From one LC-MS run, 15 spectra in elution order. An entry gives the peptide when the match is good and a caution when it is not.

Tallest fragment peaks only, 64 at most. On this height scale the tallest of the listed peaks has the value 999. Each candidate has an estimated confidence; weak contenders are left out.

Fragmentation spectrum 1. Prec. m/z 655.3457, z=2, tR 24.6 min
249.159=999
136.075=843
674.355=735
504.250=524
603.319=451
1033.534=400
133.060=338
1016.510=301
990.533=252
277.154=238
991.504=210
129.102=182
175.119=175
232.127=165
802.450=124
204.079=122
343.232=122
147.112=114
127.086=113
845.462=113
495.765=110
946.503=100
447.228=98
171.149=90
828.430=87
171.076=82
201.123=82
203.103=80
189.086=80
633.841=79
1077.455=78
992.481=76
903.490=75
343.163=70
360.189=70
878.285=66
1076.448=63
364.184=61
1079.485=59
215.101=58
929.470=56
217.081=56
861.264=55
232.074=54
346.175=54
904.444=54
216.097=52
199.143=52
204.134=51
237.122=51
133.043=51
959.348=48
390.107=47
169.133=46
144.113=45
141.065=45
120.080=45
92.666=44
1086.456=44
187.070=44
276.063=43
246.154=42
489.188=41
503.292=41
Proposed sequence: YISTK(+43.01)AVGSNAR [0.90]
Modifications: carbamylation on K5; Formula: C55H92N18O19; Order not shown by the fragments: Y1-I2, S9-N10
Fragment assignments: immonium Y = 136.075 | internal ST-18 = 171.076 | y1 = 175.119 | internal ST = 189.086 | internal IS = 201.123 | y2 = 246.154 | a2 = 249.159 | b2 = 277.154 | b3-18 = 346.175 | internal STK(+43.01) = 360.189 | b3 = 364.184 | y4 = 447.228 | y5 = 504.250 | y6 = 603.319 | y7 = 674.355 | y8-17 = 828.430 | y8 = 845.462 | y9-17 = 929.470 | y9 = 946.503 | y10-17 = 1016.510 | y10 = 1033.534

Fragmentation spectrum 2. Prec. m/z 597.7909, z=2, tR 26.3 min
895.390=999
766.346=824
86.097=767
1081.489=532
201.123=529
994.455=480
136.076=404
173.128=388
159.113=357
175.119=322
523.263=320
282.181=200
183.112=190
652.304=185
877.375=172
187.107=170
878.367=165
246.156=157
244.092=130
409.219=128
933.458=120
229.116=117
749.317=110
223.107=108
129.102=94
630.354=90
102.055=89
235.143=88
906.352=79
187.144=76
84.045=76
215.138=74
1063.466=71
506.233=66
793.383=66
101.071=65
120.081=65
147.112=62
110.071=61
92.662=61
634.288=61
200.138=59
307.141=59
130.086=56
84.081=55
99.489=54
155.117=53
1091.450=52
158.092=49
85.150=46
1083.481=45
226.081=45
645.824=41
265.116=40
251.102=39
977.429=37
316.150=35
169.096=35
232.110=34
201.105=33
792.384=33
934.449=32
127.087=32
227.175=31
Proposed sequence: LSVENENYAR [0.99]
Modifications: none; Formula: C50H79N15O19; Order not shown by the fragments: none
Fragment assignments: immonium E-18 = 84.045 | immonium L/I = 86.097 | immonium E = 102.055 | immonium Y = 136.076 | y1-17 = 158.092 | internal SV-28 = 159.113 | internal SV-18 = 169.096 | a2 = 173.128 | y1 = 175.119 | b2-18 = 183.112 | internal SV = 187.107 | b2 = 201.123 | internal EN-18 = 226.081 | internal VE = 229.116 | internal EN = 244.092 | y2 = 246.156 | b3-18 = 282.181 | internal SVE = 316.150 | y3 = 409.219 | y4-17 = 506.233 | y4 = 523.263 | y5-18 = 634.288 | y5 = 652.304 | y6-17 = 749.317 | y6 = 766.346 | y7-18 = 877.375 | y7-17 = 878.367 | y7 = 895.390 | y8-17 = 977.429 | y8 = 994.455 | y9 = 1081.489

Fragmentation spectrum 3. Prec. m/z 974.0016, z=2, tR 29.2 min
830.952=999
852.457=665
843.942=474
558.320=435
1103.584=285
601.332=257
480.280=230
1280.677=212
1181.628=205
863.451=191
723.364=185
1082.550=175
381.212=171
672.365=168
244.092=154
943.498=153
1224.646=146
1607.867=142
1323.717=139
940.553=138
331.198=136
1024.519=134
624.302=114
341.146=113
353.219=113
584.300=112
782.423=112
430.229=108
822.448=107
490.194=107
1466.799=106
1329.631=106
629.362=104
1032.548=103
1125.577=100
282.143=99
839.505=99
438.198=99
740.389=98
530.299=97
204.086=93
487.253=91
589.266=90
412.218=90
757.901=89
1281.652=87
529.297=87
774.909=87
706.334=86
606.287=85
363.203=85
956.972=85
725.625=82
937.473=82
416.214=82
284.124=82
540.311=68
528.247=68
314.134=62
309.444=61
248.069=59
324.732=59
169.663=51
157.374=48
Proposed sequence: QDPPSVVVTSHQAPGEK(+43.01)K [0.70]; alternatively QDPPSVVVTSHQAPGEKK(+43.01) [0.10]; alternatively none of these [0.20]
Fragment assignments for the leading candidate: b2 = 244.092 | internal PPS = 282.143 | internal PGE = 284.124 | b3 = 341.146 | internal PPSV = 381.212 | y3-17 = 430.229 | b4 = 438.198 | internal PPSVV = 480.280 | y4-17 = 487.253 | y5-17 = 584.300 | y5 = 601.332 | b6-18 = 606.287 | b6 = 624.302 | y6 = 672.365 | b7-17 = 706.334 | b7 = 723.364 | y7-18 = 782.423 | b8 = 822.448 | y16-17(2+) = 843.942 | y16(2+) = 852.457 | y8 = 937.473 | y9 = 1024.519 | y10 = 1125.577 | y11 = 1224.646 | y12 = 1323.717 | b13-17 = 1329.631

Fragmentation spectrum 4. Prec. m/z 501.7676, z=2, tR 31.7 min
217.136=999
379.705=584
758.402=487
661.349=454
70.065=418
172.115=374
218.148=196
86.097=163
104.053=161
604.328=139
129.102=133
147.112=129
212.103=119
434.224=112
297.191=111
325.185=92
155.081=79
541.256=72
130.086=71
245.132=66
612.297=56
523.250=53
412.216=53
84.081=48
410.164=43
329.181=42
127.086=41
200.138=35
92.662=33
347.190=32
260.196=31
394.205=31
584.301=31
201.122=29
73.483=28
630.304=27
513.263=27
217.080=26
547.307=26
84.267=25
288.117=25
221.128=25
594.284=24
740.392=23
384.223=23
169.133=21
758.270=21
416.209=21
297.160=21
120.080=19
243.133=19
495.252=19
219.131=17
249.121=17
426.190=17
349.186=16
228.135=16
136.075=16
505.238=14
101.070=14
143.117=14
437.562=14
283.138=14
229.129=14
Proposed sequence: MIPGGLSEAK [0.99]
Modifications: none; Formula: C43H75N11O14S; Order not shown by the fragments: M1-I2
Fragment assignments: immonium P = 70.065 | immonium K-17 = 84.081 | immonium L/I = 86.097 | immonium M = 104.053 | internal PG-28 = 127.086 | y1-18 = 129.102 | y1-17 = 130.086 | y1 = 147.112 | internal PG = 155.081 | y2-18 = 200.138 | y2-17 = 201.122 | internal PGG = 212.103 | internal SE = 217.080 | a2 = 217.136 | y2 = 218.148 | internal GGL = 228.135 | b2 = 245.132 | internal SEA = 288.117 | internal IPGG = 325.185 | y3-18 = 329.181 | y3 = 347.190 | y8(2+) = 379.705 | internal PGGLS = 412.216 | y4-18 = 416.209 | y4 = 434.224 | internal PGGLSE = 541.256 | y5 = 547.307 | y6 = 604.328 | y7 = 661.349 | y8-18 = 740.392 | y8 = 758.402

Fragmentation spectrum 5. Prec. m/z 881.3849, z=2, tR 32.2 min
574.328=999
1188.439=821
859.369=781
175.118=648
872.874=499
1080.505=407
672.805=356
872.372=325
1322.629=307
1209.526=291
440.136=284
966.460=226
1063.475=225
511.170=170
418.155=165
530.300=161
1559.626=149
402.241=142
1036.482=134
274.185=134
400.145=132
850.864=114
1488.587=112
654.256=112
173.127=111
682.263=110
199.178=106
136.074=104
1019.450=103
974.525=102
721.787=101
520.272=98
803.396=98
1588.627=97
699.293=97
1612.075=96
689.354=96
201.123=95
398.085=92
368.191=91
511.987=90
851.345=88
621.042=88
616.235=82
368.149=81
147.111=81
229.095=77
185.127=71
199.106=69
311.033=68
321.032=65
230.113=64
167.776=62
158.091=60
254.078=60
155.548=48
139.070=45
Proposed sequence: TGSGDIENYNDATQVR with a sodium ion in place of a proton (+21.982 Da); the site is not settled [0.90]
Fragment assignments: immonium Y = 136.074 | y1-17 = 158.091 | y1 = 175.118 | internal TQ = 230.113 | y2 = 274.185 | y3 = 402.241 | b5 = 440.136 | y5 = 574.328 | b7 = 682.263 | y6 = 689.354 | y7 = 803.396 | prec-18(2+) = 872.372 | prec-17(2+) = 872.874 | y8 = 966.460 | y9-17 = 1063.475 | y9 = 1080.505 | b11 = 1188.439 | y11 = 1322.629 | b14 = 1488.587

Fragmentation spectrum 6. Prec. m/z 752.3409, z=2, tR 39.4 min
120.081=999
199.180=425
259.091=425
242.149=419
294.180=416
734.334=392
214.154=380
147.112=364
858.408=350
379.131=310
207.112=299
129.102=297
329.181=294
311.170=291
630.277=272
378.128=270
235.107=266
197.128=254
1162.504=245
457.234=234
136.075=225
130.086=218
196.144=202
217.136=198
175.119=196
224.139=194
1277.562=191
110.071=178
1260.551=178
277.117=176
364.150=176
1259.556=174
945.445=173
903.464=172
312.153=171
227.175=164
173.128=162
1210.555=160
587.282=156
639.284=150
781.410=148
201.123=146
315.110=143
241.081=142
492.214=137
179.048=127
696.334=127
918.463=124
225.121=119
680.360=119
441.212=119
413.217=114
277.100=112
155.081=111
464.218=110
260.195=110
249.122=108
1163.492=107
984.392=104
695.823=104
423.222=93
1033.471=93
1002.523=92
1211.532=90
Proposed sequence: MLPGC(+57.02)SPSC(+57.02)PLER [0.80]; alternatively none of these [0.20]
Fragment assignments: y1 = 175.119 | a2 = 217.136 | y8-18(2+) = 464.218 | y11(2+) = 630.277 | y7 = 858.408 | y8 = 945.445 | y10 = 1162.504 | y11 = 1259.556 | y11 13C = 1260.551

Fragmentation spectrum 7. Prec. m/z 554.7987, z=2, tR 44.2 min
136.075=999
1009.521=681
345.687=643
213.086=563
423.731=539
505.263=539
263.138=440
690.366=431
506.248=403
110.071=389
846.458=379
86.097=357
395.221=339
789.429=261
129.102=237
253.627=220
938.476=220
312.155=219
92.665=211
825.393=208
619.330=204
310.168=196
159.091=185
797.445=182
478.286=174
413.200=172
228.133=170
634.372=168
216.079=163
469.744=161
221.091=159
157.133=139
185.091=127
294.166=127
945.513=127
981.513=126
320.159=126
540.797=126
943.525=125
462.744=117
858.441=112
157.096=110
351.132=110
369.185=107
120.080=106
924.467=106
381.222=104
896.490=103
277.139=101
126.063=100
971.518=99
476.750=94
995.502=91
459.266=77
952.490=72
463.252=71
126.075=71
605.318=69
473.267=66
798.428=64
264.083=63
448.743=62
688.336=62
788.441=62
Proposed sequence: YVGWK(+43.01)KER [0.50]; alternatively YVGWKK(+43.01)ER [0.35]
Fragment assignments for the leading candidate: immonium Y = 136.075 | immonium W = 159.091 | b2 = 263.138 | b3 = 320.159 | y5(2+) = 395.221 | y6(2+) = 423.731 | y7(2+) = 473.267 | y5 = 789.429 | y6 = 846.458 | y7 = 945.513

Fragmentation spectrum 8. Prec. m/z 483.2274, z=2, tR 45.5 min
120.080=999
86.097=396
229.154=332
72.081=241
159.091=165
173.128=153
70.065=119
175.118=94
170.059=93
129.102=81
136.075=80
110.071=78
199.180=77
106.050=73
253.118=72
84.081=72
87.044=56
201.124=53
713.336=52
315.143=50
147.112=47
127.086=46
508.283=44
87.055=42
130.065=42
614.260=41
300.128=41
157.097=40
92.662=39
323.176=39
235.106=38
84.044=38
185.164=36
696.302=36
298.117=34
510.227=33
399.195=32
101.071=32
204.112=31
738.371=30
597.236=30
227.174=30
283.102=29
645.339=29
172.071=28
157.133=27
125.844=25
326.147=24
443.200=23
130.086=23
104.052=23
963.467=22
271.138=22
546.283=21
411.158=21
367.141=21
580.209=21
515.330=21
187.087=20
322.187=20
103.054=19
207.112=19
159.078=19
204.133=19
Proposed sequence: WQQGNVFS [0.65]; alternatively none of these [0.35]
Fragment assignments: immonium V = 72.081 | immonium Q-17 = 84.044 | immonium N = 87.055 | immonium Q = 101.071 | y1 = 106.050 | immonium F = 120.080 | immonium W = 159.091 | y2-18 = 235.106 | y2 = 253.118 | internal GNV = 271.138 | b2-17 = 298.117 | internal QGN = 300.128 | b2 = 315.143 | internal QGNV = 399.195 | b3 = 443.200 | b5-17 = 597.236 | b5 = 614.260 | b6-17 = 696.302 | b6 = 713.336

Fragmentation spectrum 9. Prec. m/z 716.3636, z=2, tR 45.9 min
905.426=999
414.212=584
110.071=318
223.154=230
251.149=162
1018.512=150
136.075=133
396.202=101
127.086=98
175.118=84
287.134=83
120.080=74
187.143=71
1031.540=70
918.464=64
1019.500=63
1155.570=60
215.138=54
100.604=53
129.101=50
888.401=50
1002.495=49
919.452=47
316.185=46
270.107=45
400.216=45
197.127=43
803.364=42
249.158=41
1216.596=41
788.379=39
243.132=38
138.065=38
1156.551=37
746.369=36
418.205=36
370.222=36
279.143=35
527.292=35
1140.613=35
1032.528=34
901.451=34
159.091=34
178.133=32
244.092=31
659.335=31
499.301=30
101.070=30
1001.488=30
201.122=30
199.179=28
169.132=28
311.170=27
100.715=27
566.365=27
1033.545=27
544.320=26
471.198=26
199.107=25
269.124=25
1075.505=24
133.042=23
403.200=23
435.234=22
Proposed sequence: YLHIPVNC(+57.02)PYR [0.99]
Modifications: carbamidomethylation on C8; Formula: C66H98N18O16S; Order not shown by the fragments: Y1-L2, P5-C8, P9-Y10
Fragment assignments: immonium H = 110.071 | immonium C(cam) = 133.042 | immonium Y = 136.075 | internal PV-28 = 169.132 | y1 = 175.118 | internal PV = 197.127 | internal LH-28 = 223.154 | a2 = 249.158 | internal LH = 251.149 | internal PVN = 311.170 | b3-18 = 396.202 | b3 = 414.212 | y3-17 = 418.205 | y3 = 435.234 | internal PVNC(+57.02) = 471.198 | a4 = 499.301 | b4 = 527.292 | y7-17 = 888.401 | y7 = 905.426 | y8-17 = 1001.488 | y8 = 1018.512 | y9 = 1155.570

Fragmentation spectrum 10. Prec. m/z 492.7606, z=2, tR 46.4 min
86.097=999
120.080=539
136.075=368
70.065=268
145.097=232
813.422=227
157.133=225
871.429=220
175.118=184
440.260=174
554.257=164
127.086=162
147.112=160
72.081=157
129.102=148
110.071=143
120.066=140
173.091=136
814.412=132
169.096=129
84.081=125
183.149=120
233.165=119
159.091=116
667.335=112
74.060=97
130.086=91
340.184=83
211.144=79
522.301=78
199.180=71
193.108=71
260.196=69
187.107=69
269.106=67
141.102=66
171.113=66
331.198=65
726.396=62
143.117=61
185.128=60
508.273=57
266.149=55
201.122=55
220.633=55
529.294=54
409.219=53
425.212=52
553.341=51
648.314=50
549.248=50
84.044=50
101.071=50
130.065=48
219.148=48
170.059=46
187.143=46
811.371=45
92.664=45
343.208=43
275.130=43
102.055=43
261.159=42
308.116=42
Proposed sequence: IGFIESYR [0.90]
Modifications: none; Formula: C46H69N11O13; Order not shown by the fragments: S6-Y7
Fragment assignments: immonium E-18 = 84.044 | immonium L/I = 86.097 | immonium E = 102.055 | immonium F = 120.080 | immonium Y = 136.075 | a2 = 143.117 | b2 = 171.113 | y1 = 175.118 | y3 = 425.212 | y4 = 554.257 | y5 = 667.335 | y6 = 814.412 | y7 = 871.429

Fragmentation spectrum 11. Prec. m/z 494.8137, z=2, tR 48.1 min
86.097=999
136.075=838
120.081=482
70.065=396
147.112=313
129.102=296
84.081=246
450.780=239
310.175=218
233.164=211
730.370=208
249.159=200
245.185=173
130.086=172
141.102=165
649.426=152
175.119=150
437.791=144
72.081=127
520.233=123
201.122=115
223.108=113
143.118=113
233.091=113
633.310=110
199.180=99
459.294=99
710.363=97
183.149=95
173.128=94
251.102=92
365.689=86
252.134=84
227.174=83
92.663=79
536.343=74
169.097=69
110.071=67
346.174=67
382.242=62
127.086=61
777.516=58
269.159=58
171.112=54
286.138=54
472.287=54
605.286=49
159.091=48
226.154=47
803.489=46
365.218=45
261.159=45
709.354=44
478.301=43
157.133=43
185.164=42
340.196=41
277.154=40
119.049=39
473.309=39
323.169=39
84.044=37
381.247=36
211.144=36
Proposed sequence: APK(+43.01)LLIYK [0.75]; alternatively (+43.01)-APKLLIYK [0.15]
Fragment assignments for the leading candidate: immonium P = 70.065 | immonium K-17 = 84.081 | immonium L/I = 86.097 | y1-18 = 129.102 | y1-17 = 130.086 | immonium Y = 136.075 | a2 = 141.102 | y1 = 147.112 | b2 = 169.097 | internal LL-28 = 199.180 | internal LL = 227.174 | internal IY-28 = 249.159 | internal PK(+43.01) = 269.159 | internal IY = 277.154 | y2 = 310.175 | b3-17 = 323.169 | b3 = 340.196 | internal PK(+43.01)L = 382.242 | y7-17(2+) = 450.780 | y7(2+) = 459.294 | y4 = 536.343 | y5 = 649.426

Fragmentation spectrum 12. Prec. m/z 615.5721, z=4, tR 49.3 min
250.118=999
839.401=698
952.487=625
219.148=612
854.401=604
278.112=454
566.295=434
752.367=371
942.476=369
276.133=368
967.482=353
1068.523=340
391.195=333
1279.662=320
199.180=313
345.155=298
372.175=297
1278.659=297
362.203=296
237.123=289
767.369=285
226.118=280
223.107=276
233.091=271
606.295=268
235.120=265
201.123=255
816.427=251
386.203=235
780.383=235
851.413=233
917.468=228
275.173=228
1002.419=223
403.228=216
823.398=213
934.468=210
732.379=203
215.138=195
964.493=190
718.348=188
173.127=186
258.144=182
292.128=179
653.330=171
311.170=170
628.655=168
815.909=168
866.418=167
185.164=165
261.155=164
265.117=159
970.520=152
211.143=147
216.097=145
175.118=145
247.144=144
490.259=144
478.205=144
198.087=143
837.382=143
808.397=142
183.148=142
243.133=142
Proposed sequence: VFQSLPHENKPLTLSNYQTNK picked at isotope +1 [0.80]; alternatively VFQ(+0.98)SLPHENKPLTLSNYQTNK [0.05]; alternatively none of these [0.15]
Fragment assignments for the leading candidate: a2 = 219.148 | y4-17(2+) = 237.123 | b2 = 247.144 | y2 = 261.155 | y3 = 362.203 | internal PHEN = 478.205 | y4 = 490.259 | internal PHENK = 606.295 | y16(3+) = 628.655 | y5 = 653.330 | y6 = 767.369 | y14-18(2+) = 816.427 | y7-17 = 837.382 | y7 = 854.401 | y16(2+) = 942.476 | y8 = 967.482 | y9 = 1068.523 | y11 = 1278.659 | y11 13C = 1279.662

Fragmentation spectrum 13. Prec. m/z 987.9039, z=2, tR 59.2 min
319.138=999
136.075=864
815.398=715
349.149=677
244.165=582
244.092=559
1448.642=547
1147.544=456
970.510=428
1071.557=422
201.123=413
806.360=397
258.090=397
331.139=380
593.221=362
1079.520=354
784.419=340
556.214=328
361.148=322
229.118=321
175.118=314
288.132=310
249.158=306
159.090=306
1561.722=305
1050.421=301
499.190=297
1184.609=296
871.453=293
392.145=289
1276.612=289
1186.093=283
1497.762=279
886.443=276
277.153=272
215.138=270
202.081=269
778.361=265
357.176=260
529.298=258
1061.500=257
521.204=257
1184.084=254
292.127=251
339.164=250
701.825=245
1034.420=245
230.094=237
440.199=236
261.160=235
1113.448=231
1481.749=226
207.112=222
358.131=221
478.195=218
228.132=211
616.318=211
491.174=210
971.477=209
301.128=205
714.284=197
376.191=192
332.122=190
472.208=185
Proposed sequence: NSFEDPC(+57.02)SLSVENENYA [0.75]; alternatively none of these [0.25]
Fragment assignments: immonium Y = 136.075 | b2 = 202.081 | b3-18 = 331.139 | b3-17 = 332.122 | b3 = 349.149 | b4 = 478.195 | b5 = 593.221 | b9 = 1050.421

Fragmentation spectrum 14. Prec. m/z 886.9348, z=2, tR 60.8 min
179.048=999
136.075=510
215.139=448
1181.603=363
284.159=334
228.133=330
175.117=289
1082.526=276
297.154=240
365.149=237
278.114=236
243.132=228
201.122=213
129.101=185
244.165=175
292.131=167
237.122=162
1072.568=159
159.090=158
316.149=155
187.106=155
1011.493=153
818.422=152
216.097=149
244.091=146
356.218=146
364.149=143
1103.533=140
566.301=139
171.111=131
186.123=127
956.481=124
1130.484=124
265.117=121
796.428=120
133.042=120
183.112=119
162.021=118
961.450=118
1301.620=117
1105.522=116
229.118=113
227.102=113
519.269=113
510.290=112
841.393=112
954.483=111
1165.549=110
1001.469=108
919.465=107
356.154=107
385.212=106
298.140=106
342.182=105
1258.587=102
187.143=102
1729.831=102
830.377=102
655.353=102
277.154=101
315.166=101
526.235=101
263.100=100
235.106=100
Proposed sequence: YTYGKPMLGAVQVSVC(+57.02) [0.99]
Modifications: carbamidomethylation on C16; Formula: C79H125N19O23S2; Order not shown by the fragments: Y1-T2, Y3-M7, Q12-V13
Fragment assignments: immonium C(cam) = 133.042 | immonium Y = 136.075 | y1 = 179.048 | internal GAV = 228.133 | a2 = 237.122 | b2 = 265.117 | y2 = 278.114 | internal QVS-18 = 297.154 | internal QVS = 315.166 | internal PML = 342.182 | y3 = 365.149 | b7 = 841.393 | b8 = 954.483 | b9 = 1011.493 | b10 = 1082.526 | b11 = 1181.603

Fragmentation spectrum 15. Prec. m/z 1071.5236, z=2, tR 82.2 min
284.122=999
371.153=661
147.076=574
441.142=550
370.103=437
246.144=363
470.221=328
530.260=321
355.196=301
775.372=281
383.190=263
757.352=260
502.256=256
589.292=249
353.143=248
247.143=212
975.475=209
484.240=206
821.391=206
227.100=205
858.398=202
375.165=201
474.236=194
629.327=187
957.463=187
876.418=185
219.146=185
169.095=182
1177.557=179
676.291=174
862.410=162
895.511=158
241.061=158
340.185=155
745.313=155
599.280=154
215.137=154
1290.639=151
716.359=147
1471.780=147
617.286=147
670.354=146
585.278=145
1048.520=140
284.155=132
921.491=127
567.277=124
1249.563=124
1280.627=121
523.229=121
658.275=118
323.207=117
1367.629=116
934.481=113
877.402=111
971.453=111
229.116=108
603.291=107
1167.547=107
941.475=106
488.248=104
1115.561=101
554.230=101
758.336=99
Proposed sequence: ESATITC(+57.02)LVTGFSPADVFVQ [0.90]
Modifications: carbamidomethylation on C7; Formula: C95H148N22O32S; Order not shown by the fragments: E1-I5, C7-L8, T10-F12, P14-F18
Fragment assignments: y1 = 147.076 | y2-17 = 229.116 | y2 = 246.144 | internal PAD = 284.122 | b4-18 = 371.153 | internal ITC(+57.02) = 375.165 | internal PADV = 383.190 | internal TC(+57.02)LV = 474.236 | b5-18 = 484.240 | internal ITC(+57.02)L = 488.248 | b5 = 502.256 | internal PADVF = 530.260 | b6-18 = 585.278 | y5-18 = 589.292 | b6 = 603.291 | internal PADVFV = 629.327 | b7-18 = 745.313 | b8-18 = 858.398 | y8 = 862.410 | b8 = 876.418 | b9-18 = 957.463 | b9 = 975.475 | y10-18 = 1048.520 | b11-18 = 1115.561 | y11 = 1167.547 | b12 = 1280.627 | b13 = 1367.629

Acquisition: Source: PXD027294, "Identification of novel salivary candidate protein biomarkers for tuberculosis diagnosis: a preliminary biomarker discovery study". Source species: Homo sapiens. Saliva from people presenting with symptoms suggestive of tuberculosis was profiled by label-free shotgun proteomics to find candidate diagnostic protein biomarkers. Eleven confirmed TB cases were age-matched with eleven patients with other respiratory diseases, and pooled TB and non-TB samples were also run. Enzyme used for proteolysis: trypsin. Instrument and fragmentation method: Q Exactive, HCD.